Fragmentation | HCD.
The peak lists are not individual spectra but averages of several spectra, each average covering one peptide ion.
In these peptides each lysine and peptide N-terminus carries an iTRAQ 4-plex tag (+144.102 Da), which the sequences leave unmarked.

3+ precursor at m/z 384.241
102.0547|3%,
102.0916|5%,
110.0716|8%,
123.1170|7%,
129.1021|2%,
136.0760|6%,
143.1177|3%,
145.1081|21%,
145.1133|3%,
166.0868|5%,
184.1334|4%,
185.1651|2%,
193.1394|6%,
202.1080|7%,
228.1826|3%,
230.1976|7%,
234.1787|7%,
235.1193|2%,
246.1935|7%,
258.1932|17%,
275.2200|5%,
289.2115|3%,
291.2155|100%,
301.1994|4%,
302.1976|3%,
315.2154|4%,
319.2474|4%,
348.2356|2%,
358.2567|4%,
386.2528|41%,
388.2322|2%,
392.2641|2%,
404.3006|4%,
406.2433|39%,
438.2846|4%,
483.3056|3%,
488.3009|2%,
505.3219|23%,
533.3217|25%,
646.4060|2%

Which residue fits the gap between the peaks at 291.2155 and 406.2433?
It works out to 115.0278, which fits aspartate (D) (residue mass 115.0269).

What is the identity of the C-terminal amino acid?
K, lysine.

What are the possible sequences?
LQFLVDK
Reliability: 0.99
Alternative assignments: none found

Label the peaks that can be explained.
291.2155 = y1, 406.2433 = y2, 258.1932 = b1, 386.2528 = b2, 533.3217 = b3, 646.4060 = b4, 388.2322 = y2-H2O, 230.1976 = a1, 358.2567 = a2, 145.1081 = tag ion

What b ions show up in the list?
b1, b2, b3 and b4.

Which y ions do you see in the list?
y1 and y2.